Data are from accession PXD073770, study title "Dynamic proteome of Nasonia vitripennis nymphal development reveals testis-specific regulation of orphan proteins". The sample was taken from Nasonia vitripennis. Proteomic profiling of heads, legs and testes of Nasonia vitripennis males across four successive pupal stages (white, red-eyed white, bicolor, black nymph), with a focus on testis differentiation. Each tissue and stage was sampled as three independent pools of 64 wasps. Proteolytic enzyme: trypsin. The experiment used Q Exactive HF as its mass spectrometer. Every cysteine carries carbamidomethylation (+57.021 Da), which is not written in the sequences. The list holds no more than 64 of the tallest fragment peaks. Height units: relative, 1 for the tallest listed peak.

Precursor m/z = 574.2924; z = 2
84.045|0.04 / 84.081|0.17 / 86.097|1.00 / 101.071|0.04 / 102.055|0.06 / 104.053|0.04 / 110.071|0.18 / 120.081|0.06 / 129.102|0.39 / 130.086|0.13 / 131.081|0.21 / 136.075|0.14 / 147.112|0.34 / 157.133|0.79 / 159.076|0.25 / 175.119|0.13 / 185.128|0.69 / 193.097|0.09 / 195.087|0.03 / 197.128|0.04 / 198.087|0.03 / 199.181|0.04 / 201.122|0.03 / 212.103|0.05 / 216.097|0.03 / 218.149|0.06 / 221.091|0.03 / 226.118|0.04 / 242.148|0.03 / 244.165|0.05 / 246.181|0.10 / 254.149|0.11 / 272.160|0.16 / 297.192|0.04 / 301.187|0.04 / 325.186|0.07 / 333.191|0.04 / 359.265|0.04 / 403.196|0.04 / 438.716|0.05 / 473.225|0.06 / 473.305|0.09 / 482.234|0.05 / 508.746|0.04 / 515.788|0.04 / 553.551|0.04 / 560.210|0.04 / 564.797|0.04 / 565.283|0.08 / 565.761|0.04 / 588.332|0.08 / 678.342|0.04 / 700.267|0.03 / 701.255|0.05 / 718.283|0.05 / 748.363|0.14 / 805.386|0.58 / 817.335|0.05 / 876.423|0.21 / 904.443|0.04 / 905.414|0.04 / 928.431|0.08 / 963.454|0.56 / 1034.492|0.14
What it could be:
#1 LASAGCDNIVK | 99%
Monoisotopic mass: 1146.5703 Da
Intensity explained: 78%
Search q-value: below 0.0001
Taxon: Nasonia vitripennis
Observed mass: 1146.570 Da
Interpreted peaks: 86.097 L/I immonium; 157.133 a2; 185.128 b2; 805.386 y7; 963.454 y9; 129.102 y1-H2O; 147.112 y1; 159.076 int. AS; 876.423 y8; 131.081 int. AS-CO; 84.081 K-NH3 immonium; 272.160 b3; 1034.492 y10; 748.363 y6; 130.086 y1-NH3; 254.149 b3-H2O; 246.181 y2; 473.305 y4; 565.283 parent-H2O++; 588.332 y5; 325.186 b4-H2O; 473.225 y9-H2O++; 244.165 a3; 438.716 y8++; 482.234 y9++; 508.746 y10-H2O++; 403.196 y7++; 359.265 y3; 198.087 int. SAG-H2O; 216.097 int. SAG